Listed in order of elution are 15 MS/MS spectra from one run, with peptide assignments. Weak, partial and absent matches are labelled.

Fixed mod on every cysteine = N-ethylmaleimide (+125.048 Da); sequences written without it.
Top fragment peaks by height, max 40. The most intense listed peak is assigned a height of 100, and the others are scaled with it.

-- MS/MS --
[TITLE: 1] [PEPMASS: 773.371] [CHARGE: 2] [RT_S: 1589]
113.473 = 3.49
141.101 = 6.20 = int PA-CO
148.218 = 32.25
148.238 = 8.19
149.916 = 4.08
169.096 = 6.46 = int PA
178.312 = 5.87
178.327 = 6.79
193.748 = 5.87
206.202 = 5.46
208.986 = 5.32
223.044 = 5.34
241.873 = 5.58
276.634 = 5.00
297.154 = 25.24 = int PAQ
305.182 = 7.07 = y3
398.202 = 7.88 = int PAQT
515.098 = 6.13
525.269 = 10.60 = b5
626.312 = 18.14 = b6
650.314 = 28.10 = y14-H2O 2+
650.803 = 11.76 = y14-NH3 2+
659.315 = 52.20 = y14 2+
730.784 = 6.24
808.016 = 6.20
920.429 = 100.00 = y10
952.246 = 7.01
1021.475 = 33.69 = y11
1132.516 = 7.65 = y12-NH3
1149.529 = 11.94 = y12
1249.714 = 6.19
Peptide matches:
1. LDPAQTPGATSSDASK 0.90
Explained intensity: 72%
Bond coverage: 5 of 15

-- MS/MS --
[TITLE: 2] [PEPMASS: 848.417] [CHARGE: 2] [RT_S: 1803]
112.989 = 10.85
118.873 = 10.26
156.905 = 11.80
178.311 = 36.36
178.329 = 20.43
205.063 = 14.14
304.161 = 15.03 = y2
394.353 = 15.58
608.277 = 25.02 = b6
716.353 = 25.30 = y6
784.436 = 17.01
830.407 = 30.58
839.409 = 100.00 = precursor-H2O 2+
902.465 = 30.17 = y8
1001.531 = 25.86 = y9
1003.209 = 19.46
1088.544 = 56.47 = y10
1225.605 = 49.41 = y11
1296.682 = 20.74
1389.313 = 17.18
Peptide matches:
1. EAAQAHSVSVSPVEER 0.90
Explained intensity: 59%
Bond coverage: 6 of 15

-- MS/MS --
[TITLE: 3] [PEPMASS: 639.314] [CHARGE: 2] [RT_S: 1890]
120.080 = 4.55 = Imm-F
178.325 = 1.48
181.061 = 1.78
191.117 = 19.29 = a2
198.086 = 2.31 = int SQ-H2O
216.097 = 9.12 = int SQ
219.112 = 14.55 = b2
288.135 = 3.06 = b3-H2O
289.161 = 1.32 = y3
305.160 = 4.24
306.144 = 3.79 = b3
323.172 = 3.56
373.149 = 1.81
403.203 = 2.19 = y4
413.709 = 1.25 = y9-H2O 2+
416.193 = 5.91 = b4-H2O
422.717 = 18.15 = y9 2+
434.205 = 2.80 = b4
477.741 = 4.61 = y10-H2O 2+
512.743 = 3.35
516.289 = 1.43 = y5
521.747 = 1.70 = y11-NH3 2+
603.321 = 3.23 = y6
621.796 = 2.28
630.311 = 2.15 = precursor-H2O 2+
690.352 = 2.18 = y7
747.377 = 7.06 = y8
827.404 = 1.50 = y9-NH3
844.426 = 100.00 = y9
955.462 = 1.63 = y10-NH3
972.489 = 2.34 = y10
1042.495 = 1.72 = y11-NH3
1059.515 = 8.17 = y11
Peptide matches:
1. AFSQPGSSLNGGR 0.99
Explained intensity: 92%
Bond coverage: 9 of 12

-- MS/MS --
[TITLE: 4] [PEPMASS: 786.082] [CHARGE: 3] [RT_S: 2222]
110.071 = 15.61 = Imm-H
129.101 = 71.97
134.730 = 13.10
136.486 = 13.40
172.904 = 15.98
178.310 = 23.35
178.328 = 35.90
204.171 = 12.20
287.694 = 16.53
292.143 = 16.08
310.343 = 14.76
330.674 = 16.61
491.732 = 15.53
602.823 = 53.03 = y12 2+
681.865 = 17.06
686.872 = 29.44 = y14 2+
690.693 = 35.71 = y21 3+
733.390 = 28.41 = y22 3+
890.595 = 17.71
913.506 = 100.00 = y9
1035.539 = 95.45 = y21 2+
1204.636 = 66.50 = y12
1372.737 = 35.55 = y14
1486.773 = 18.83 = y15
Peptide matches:
1. ASKPTANTVNPAPGHPAEGSLAIR 0.60
2. other 0.40

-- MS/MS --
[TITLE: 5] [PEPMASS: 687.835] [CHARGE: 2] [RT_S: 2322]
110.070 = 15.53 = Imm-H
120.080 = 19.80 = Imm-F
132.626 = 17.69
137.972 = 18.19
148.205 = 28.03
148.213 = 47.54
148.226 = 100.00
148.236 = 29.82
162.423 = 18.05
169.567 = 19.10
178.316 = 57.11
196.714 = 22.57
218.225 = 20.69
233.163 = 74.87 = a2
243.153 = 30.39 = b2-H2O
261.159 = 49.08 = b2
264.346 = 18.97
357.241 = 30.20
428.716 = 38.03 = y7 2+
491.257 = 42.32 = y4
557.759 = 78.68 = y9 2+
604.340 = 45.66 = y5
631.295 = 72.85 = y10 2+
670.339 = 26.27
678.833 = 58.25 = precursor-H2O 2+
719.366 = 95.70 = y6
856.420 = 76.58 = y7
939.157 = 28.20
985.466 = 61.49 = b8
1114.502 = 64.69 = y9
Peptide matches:
1. LFEEHDLTQSR 0.99
Explained intensity: 63%
Bond coverage: 7 of 10

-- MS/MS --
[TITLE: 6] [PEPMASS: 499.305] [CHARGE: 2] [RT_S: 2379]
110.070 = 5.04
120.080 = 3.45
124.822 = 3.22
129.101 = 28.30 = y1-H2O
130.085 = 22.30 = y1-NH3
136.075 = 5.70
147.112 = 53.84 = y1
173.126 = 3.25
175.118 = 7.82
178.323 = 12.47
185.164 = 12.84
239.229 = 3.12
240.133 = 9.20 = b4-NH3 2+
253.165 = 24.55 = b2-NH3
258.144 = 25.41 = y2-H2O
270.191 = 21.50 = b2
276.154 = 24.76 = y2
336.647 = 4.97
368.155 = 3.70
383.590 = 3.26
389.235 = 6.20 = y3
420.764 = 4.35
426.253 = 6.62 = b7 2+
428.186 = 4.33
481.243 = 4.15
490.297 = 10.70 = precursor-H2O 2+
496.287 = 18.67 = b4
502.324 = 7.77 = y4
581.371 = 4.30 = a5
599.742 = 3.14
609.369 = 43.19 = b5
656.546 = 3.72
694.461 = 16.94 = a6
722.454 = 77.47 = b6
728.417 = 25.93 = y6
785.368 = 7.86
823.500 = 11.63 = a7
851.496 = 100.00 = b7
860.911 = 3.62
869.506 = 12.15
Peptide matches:
1. LRPELLEK 0.99
Explained intensity: 83%
Bond coverage: 5 of 7

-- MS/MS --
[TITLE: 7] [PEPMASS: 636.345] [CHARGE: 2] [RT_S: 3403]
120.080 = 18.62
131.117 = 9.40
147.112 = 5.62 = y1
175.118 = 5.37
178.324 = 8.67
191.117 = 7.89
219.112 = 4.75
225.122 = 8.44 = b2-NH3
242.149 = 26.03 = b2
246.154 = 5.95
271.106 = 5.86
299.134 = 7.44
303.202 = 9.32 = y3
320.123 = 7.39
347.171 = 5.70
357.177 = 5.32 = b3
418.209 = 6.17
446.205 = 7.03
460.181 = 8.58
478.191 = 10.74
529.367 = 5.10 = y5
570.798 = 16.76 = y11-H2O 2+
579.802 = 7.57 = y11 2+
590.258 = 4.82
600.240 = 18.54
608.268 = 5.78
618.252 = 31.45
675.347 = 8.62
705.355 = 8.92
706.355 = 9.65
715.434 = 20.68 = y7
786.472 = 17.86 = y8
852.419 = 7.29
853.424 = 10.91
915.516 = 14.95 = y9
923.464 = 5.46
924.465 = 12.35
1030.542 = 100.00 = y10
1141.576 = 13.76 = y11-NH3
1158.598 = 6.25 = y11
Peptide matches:
1. IQDEAGELLGVK 0.99
Explained intensity: 51%
Bond coverage: 8 of 11

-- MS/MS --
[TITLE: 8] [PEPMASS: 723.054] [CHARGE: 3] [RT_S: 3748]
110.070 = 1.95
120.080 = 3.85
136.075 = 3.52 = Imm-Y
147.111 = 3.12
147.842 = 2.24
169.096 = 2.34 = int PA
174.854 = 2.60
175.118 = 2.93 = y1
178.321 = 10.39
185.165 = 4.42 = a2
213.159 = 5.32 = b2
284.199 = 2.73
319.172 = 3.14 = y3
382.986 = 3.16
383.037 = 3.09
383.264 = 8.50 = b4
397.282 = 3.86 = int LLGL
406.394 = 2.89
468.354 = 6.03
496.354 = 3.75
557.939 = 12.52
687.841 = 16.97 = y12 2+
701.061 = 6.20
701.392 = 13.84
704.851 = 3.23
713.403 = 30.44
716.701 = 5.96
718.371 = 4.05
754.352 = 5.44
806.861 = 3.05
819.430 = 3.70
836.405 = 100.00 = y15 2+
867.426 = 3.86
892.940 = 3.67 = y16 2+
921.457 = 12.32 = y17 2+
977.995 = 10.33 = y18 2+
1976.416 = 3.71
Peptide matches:
1. VLLGLPAEPTPNTYRPESGR 0.90
Explained intensity: 56%
Bond coverage: 7 of 19

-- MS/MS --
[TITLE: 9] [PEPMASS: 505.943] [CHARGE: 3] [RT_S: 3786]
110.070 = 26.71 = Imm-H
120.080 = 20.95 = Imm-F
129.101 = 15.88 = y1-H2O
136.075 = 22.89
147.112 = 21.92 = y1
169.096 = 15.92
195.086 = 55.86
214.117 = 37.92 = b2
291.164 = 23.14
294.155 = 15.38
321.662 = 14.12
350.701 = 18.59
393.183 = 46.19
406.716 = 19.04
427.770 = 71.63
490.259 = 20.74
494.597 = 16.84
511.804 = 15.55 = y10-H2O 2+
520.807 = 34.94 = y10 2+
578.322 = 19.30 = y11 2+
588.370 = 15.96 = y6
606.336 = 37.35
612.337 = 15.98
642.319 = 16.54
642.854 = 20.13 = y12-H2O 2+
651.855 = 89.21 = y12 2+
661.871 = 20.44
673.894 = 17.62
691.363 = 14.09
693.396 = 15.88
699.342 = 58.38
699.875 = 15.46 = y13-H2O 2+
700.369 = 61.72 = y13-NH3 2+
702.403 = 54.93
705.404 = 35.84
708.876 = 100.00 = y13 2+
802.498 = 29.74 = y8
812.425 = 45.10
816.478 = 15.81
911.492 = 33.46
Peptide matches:
1. VNFDTHTITLGGLK 0.99
Explained intensity: 42%
Bond coverage: 7 of 13

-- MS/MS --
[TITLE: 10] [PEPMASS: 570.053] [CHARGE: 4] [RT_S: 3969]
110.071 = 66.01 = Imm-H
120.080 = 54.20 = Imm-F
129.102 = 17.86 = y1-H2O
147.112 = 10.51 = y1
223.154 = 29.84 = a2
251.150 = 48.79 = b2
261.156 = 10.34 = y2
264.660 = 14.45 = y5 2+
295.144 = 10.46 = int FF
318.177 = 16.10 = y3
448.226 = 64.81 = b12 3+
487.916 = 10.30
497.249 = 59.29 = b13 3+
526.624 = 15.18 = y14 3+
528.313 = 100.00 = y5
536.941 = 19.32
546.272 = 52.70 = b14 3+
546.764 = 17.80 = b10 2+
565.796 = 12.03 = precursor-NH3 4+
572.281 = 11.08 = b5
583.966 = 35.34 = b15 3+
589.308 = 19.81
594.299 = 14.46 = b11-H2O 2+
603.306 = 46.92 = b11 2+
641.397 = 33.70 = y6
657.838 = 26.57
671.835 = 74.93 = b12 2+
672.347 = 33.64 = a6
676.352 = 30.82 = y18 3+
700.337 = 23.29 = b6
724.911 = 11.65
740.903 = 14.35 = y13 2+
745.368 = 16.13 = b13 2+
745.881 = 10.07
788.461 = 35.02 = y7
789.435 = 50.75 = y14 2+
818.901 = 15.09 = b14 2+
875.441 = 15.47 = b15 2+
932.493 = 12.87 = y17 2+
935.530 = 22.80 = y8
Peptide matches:
1. HLYSAQPHGTLHFFLPLGNK 0.99
Explained intensity: 92%
Bond coverage: 14 of 19

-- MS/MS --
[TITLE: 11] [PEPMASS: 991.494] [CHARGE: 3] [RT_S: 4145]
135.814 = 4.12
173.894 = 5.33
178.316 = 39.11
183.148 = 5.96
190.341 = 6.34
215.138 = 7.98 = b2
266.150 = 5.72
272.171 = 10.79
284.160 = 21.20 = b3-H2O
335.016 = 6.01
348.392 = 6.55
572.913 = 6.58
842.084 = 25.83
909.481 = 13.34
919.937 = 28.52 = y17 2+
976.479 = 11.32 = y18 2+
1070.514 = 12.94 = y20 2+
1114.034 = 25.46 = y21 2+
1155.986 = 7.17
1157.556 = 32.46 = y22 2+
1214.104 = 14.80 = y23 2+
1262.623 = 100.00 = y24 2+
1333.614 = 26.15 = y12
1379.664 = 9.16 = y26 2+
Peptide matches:
1. ITSFPLSSSTLPAVTHPDYDQQAAAQAR 0.90
Explained intensity: 67%
Bond coverage: 9 of 27

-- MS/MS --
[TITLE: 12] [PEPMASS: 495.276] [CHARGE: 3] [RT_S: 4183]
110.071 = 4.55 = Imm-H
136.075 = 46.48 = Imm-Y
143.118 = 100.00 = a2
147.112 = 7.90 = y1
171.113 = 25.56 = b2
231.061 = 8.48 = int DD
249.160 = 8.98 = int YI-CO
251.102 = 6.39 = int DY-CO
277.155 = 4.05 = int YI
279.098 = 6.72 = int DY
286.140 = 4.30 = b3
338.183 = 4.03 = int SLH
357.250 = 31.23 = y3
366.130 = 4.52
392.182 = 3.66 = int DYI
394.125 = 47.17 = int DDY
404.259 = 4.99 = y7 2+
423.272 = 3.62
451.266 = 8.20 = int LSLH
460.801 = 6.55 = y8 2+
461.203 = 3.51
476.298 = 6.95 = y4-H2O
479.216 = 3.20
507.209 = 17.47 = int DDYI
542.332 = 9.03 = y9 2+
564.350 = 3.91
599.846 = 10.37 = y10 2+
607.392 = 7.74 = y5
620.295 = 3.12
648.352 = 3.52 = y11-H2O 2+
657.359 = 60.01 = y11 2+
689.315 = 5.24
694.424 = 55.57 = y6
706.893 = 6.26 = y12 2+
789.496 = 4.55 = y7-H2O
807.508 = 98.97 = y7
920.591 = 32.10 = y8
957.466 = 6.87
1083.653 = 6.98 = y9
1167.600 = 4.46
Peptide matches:
1. AVDDYILSLHPIK 0.99
Explained intensity: 94%
Bond coverage: 10 of 12

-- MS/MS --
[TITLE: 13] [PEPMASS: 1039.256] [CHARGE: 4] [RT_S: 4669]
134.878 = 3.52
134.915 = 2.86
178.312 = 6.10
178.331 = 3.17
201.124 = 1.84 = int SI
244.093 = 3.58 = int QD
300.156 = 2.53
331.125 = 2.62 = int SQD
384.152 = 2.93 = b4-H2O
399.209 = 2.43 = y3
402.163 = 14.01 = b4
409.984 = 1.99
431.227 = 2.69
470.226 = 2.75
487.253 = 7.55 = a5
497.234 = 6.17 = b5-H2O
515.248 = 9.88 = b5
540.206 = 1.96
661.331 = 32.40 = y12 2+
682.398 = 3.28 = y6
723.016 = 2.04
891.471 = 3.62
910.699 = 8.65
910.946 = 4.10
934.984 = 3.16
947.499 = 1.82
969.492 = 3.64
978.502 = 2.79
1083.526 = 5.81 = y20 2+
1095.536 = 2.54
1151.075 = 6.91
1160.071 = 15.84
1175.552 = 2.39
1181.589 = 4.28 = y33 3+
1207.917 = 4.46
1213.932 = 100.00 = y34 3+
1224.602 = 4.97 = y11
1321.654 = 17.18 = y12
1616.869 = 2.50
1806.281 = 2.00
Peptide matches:
1. ASQDLPPFSSPSYRPSIASPPLSSFSEPPNSEDLGLSHR 0.60
2. other 0.40

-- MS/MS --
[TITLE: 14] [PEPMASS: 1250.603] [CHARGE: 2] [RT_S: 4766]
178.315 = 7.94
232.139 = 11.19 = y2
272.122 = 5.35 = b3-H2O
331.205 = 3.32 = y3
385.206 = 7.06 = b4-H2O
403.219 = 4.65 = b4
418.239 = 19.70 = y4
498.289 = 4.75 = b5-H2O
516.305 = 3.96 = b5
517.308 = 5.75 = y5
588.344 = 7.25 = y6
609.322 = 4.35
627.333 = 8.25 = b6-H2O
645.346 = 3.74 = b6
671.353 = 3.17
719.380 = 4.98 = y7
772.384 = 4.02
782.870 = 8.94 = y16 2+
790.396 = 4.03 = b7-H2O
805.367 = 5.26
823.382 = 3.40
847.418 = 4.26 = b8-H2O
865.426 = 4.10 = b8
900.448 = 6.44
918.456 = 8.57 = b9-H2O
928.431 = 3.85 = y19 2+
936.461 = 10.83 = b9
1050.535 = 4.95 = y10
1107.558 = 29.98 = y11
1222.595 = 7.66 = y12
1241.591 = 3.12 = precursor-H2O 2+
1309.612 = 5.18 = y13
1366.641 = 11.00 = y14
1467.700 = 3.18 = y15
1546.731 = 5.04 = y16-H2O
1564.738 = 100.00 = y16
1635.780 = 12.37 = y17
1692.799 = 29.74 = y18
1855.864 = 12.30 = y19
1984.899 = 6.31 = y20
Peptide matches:
1. TSTLLEYGAPTGSDGPSFMAVSVGR 0.99
Explained intensity: 91%
Bond coverage: 18 of 24

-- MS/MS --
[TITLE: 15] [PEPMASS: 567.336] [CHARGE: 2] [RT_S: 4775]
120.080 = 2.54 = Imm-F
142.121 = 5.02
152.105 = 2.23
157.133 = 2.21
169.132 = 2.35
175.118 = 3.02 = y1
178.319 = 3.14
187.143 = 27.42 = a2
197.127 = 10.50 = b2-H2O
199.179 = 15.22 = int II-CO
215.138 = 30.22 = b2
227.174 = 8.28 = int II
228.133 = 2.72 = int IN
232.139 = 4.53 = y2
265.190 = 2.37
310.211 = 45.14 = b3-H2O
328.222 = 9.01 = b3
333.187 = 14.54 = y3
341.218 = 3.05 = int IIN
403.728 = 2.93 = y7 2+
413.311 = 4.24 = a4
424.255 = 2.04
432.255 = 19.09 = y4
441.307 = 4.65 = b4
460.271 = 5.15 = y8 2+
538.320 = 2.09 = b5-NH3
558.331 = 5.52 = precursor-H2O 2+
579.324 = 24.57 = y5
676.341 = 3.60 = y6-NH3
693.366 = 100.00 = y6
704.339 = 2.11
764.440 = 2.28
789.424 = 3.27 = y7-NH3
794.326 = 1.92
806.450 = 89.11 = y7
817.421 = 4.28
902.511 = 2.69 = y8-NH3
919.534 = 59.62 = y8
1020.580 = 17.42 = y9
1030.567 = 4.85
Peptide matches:
1. LTIINFVTGR 0.99
Explained intensity: 94%
Bond coverage: 9 of 9

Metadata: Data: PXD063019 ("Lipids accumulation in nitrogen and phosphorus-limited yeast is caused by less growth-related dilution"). Species listed for the study: Yarrowia lipolytica and Rhodotorula toruloides. Recorded for this sample: strain: IFO0880; material: cells; method: label-free data-dependent acquisition, Orbitrap Fusion Lumos. The digest was prepared with trypsin. Fragmentation used: HCD.